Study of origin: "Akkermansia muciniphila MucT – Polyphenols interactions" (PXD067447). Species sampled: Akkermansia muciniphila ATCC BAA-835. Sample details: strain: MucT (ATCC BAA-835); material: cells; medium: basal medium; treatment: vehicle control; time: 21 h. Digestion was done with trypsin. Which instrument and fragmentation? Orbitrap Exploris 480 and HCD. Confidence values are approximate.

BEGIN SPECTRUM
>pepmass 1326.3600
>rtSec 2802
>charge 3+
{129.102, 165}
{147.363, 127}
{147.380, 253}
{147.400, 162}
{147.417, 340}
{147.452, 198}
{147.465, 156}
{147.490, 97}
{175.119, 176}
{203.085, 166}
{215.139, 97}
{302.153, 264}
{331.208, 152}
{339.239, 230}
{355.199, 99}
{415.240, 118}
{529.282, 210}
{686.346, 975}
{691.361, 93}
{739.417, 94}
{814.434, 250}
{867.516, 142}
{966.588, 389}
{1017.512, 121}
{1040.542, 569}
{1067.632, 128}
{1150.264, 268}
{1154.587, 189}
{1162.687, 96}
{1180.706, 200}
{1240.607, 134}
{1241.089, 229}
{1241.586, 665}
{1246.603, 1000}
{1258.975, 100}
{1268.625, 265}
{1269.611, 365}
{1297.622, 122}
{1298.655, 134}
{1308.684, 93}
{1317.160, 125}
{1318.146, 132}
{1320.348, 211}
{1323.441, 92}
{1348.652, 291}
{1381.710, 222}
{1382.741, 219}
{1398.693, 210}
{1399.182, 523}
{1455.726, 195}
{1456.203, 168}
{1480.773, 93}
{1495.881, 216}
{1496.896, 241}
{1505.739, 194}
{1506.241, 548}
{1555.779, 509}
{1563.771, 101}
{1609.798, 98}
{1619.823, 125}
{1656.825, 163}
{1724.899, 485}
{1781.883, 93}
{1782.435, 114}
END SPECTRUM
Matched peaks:
ion	m/z
y1	175.119
y3	331.208
y6	686.346
y7	814.434
y9	1040.542
y10	1154.587
y11	1268.625
y12	1381.710
y12(2+)	691.361
y13	1480.773
y14	1609.798
y22(2+)	1241.586
y24(2+)	1348.652
y25(2+)	1399.182
y26(2+)	1455.726
y27(2+)	1506.241
y28(2+)	1555.779
y29(2+)	1619.823
y31(2+)	1724.899
y32(2+)	1781.883
b2	203.085
b3	302.153
b4	415.240
b5	529.282
b7	739.417
b8	867.516
b9	966.588
b10	1067.632
b11	1180.706
b14	1495.881
b24(2+)	1298.655
b11-18	1162.687
b23-17(2+)	1240.607
parent-18(3+)	1320.348
int(TI)	215.139
int(PLK)	339.239
int(PEK)	355.199
b14 13C	1496.896
First choice: MAVLNPLKVTITTLPEN(deam)AEEMAEVLNNPEKPEEGVR 70%